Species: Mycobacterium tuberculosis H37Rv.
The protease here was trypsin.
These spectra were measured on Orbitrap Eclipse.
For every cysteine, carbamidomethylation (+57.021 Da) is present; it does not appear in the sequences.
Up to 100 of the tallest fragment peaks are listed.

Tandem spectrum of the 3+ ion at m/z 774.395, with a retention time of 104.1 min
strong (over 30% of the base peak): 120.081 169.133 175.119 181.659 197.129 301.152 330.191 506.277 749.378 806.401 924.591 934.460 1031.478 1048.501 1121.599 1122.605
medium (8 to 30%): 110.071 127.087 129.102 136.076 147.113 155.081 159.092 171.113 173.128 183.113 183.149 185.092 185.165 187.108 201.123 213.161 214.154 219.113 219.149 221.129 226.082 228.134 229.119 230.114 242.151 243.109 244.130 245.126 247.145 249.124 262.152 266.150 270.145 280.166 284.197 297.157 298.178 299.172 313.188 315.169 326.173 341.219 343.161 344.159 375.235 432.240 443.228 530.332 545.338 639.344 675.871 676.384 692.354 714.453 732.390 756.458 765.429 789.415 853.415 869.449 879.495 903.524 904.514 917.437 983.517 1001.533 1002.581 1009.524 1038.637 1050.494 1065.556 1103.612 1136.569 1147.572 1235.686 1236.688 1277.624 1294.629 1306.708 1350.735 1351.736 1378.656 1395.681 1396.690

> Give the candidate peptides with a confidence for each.
  LSSPVTQNVTFVNQGGWMLSR | very strong

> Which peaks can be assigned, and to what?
{"y1+": 175.119, "y2+": 262.152, "y3+": 375.235, "y4+": 506.277, "y5+": 692.354, "y6+": 749.378, "y7+": 806.401, "y8+": 934.460, "y9+": 1048.501, "y10+": 1147.572, "y11+": 1294.629, "y12+": 1395.681, "b2+": 201.123, "y2-NH3+": 245.126, "y8-NH3+": 917.437, "y9-NH3+": 1031.478, "y11-NH3+": 1277.624, "y12-NH3+": 1378.656, "b2-H2O+": 183.113, "b3-H2O+": 270.145, "b10-H2O+": 1009.524, "a2+": 173.128, "internal-QGG": 243.109, "internal-PVT-H2O": 280.166, "internal-NVT-H2O": 297.157, "internal-PVT": 298.178, "internal-NVT": 315.169, "internal-TQN": 344.159, "internal-VTQN": 443.228, "internal-PVTQNV": 639.344, "imm F": 120.081, "imm W": 159.092, "y12+ isotope": 1396.690}

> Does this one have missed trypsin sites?
No, none.

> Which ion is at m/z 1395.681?
The peak at m/z 1395.681 is assigned to y12+, which represents the last 12 residues (TFVNQGGWMLSR), charge 1+.

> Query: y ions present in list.
y1, y2, y3, y4, y5, y6, y7, y8, y9, y10, y11 and y12.